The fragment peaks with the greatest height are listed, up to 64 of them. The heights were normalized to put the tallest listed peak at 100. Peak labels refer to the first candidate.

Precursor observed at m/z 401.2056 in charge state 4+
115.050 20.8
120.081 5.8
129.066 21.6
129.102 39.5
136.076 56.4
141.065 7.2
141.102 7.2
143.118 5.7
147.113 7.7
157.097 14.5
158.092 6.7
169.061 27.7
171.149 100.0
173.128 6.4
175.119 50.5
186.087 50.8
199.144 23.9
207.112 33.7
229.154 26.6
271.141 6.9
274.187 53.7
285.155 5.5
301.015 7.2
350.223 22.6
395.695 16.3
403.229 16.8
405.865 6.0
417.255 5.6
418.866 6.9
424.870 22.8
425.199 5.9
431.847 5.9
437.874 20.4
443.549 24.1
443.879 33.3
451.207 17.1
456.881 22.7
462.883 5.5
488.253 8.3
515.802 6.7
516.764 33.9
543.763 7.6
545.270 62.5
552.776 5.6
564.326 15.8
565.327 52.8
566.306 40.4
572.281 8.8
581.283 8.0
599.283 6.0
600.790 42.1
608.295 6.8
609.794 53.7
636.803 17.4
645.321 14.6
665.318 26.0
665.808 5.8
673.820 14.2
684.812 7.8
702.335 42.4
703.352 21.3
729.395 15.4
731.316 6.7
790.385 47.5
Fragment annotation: [(175.119, "y1"), (274.187, "y2"), (403.229, "y3"), (703.352, "y5"), (790.385, "y6"), (395.695, "y6^2"), (516.764, "y7^2"), (545.270, "y8^2"), (609.794, "y9^2"), (673.820, "y10^2"), (702.335, "y11^2"), (199.144, "b2"), (443.549, "b11^3"), (158.092, "y1-NH3"), (600.790, "y9-H2O^2"), (665.318, "y10-NH3^2"), (171.149, "a2"), (129.102, "internal-VG-CO"), (157.097, "internal-VG"), (186.087, "internal-GQ"), (285.155, "internal-VGQ"), (136.076, "imm. Y")]
Best match: VVGQEGK[+114.0429]SHYEVR (99%)
Formula: C68H108N22O23
Measured neutral mass: 1600.793 Da

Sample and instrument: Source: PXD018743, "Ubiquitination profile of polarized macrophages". Sample from Mus musculus. Proteolysis was carried out with trypsin. The spectra come from Q Exactive, and fragmentation was by HCD.